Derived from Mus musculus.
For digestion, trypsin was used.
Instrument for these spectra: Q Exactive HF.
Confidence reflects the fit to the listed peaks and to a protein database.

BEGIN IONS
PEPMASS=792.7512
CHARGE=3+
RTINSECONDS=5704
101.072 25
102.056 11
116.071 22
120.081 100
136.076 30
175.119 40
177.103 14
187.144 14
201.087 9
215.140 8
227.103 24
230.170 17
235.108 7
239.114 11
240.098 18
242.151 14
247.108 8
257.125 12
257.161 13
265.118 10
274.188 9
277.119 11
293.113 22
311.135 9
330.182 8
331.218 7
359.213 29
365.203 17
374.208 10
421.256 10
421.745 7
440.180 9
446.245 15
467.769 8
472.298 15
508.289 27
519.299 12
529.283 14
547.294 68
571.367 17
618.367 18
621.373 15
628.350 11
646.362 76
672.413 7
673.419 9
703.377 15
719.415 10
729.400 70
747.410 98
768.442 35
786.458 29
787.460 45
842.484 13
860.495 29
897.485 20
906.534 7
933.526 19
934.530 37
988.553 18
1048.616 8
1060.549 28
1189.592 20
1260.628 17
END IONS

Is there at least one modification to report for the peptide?
Yes, modified as follows: a TMT 6/10/11-plex tag on the N-terminus.

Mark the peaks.
  120.081 Imm-F
  747.410 b5
  646.362 b4
  729.400 b5-H2O
  547.294 b3
  175.119 y1
  768.442 y6
  136.076 Imm-Y
  860.495 b6
  359.213 b1
  1060.549 y8
  508.289 y4
  101.072 Imm-Q
  293.113 int EY
  897.485 y7
  1189.592 y9
  988.553 b7
  618.367 a4
  1260.628 y10
  230.170 whole tag
  446.245 b2
  621.373 y5
  242.151 int LQ
  529.283 b3-H2O
  187.144 int TL-CO
  842.484 b6-H2O
  257.161 y2-NH3
  519.299 a3
  257.125 int QQ
  628.350 b4-H2O
  277.119 int EF
  102.056 Imm-E
  265.118 int EY-CO
  421.256 y3
  719.415 a5
  201.087 int AE
  274.188 y2
  440.180 int YEF
  215.140 int TL
  331.218 a1
  235.108 int SF

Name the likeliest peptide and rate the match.
1. [+229.1629]-ESTVTLQQAEYEFLSFVR, 99%

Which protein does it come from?
Oligoribonuclease, mitochondrial (Rexo2, Q9D8S4), residues 112 to 129.

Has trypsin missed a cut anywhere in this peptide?
No, none.

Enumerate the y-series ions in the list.
y1, y2, y3, y4, y5, y6, y7, y8, y9 and y10.